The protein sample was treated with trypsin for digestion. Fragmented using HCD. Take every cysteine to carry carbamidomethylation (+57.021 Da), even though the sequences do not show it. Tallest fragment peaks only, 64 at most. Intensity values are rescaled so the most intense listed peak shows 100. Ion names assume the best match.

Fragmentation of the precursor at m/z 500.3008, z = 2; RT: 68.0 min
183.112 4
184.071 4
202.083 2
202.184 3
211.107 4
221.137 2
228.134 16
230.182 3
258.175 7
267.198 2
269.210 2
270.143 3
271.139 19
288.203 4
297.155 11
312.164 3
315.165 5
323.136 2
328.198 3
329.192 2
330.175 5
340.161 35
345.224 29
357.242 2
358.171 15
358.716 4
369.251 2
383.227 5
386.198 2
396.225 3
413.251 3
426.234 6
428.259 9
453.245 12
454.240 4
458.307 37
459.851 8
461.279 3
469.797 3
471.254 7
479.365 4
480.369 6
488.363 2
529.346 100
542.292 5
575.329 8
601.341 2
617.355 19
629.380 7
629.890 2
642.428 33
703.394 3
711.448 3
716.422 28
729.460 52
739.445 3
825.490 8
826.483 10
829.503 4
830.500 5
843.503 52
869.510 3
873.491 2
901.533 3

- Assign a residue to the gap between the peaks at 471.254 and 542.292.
  The gap equals 71.038 and corresponds to alanine (A), which has a residue mass of 71.037.

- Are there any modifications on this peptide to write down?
  Yes, as follows: carbamylation on the N-terminus.

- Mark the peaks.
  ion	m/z
internal-NS-H2O	184.07
internal-NS	202.08
b2	271.14
y2	288.20
internal-NSL-H2O	297.16
internal-NSL	315.17
y3-NH3	328.20
a3	330.18
b3-H2O	340.16
y3	345.22
b3	358.17
y8-H2O^2	413.25
b4-H2O	453.25
y4	458.31
b4	471.25
y5	529.35
b5	542.29
y6	642.43
y7-H2O	711.45
y7	729.46
y8-NH3	826.48
y8	843.50

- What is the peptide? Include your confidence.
  (+43.01)-LNSLAIGLR 99%

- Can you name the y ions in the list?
  y2, y3, y4, y5, y6, y7 and y8.

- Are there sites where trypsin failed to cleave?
  No missed sites.

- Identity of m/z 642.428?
  m/z 642.428 corresponds to y6, i.e. the last 6 residues (LAIGLR), charge 1+.

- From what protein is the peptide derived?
  Delta-1-pyrroline-5-carboxylate synthase (ALDH18A1, P54886), residues 433 to 441.